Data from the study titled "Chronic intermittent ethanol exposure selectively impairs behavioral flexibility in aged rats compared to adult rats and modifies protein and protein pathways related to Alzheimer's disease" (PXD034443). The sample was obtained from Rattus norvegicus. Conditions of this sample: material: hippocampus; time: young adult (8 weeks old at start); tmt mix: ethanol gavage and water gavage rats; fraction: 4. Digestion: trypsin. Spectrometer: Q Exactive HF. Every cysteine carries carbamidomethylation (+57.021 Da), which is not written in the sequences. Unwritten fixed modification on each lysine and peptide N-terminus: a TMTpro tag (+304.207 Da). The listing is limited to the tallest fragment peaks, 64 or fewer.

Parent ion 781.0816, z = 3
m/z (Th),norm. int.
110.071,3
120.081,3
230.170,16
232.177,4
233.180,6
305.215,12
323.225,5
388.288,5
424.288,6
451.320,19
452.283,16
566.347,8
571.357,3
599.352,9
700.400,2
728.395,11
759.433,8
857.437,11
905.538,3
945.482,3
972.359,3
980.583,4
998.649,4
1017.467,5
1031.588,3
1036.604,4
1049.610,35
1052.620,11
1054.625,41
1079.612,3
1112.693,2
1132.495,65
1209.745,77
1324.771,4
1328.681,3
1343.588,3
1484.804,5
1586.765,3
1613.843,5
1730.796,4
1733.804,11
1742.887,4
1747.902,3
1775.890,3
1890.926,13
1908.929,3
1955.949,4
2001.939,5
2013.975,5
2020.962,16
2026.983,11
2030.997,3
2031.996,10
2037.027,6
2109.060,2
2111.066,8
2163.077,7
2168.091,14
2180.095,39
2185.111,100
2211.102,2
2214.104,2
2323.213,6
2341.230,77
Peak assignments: 451.320: y1 +K | 566.347: y2 +D | 998.649: y3 +K | 1112.693: y4 +N | 1209.745: y5 +P | 1324.771: y6 +D | 1484.804: y7 +C | 1613.843: y8 +E | 1742.887: y9 +E | 945.482: y10++ +F | 452.283: b1 +F | 599.352: b2 +F | 728.395: b3 +E | 857.437: b4 +E | 1017.467: b5 +C | 1132.495: b6 +D | 1343.588: b8 +PN | 1775.890: b9 +K | 1890.926: b10 +D | 424.288: a1 | 571.357: a2 | 700.400: a3 | 1747.902: a9 | 2341.230: parent | 759.433: int. DPNK | 120.081: immonium F | 305.215: whole tag
Candidate: FFEECDPNKDK, 0.99
Monoisotopic mass: 2340.2242 Da; Bond coverage: 10 of 10; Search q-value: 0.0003; Protein match: SPARC-like protein 1 (Sparcl1, P24054); Protein positions: 600-610; Protein's organism: Rattus norvegicus; Observed mass: 2340.223 Da